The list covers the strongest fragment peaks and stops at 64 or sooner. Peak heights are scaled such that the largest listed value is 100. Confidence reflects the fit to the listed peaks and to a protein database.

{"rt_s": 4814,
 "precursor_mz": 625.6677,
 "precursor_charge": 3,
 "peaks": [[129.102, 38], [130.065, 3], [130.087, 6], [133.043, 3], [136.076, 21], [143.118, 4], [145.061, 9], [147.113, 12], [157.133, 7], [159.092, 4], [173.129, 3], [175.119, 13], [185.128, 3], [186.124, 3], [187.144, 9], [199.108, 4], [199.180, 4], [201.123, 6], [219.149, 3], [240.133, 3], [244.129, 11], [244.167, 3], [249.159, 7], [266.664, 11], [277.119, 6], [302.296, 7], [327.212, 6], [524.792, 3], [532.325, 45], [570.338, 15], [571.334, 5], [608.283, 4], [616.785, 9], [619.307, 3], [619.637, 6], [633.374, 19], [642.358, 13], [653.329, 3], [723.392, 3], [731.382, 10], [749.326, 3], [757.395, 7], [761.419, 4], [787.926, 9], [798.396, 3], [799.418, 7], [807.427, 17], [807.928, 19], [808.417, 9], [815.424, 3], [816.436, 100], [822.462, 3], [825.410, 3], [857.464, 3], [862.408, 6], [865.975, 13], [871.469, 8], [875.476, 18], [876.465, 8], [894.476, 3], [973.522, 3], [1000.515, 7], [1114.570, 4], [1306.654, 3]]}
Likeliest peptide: SGVGLRPGFEGGQTPLFR 0.99
Molecular formula: C84H131N25O24
Precursor error: +0.7 ppm
Backbone bonds with an ion: 12 of 17
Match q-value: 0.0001
Precursor neutral mass: 1873.981 Da
Order taken from the database: P7-F9, P15-F17
Interpreted peaks:
175.119	y_1
532.325	y_4
266.664	y_4 2+
633.374	y_5
761.419	y_6
875.476	y_8
653.329	y_12 2+
731.382	y_13 2+
787.926	y_14 2+
816.436	y_15 2+
865.975	y_16 2+
894.476	y_17 2+
145.061	b_2
244.129	b_3
570.338	b_6
871.469	b_9
1000.515	b_10
1114.570	b_12
857.464	y_8-H2O
807.427	y_15-H2O 2+
807.928	y_15-NH3 2+
199.108	TP internal
277.119	FE internal
327.212	GLR internal

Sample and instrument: Proteins were proteolysed with trypsin.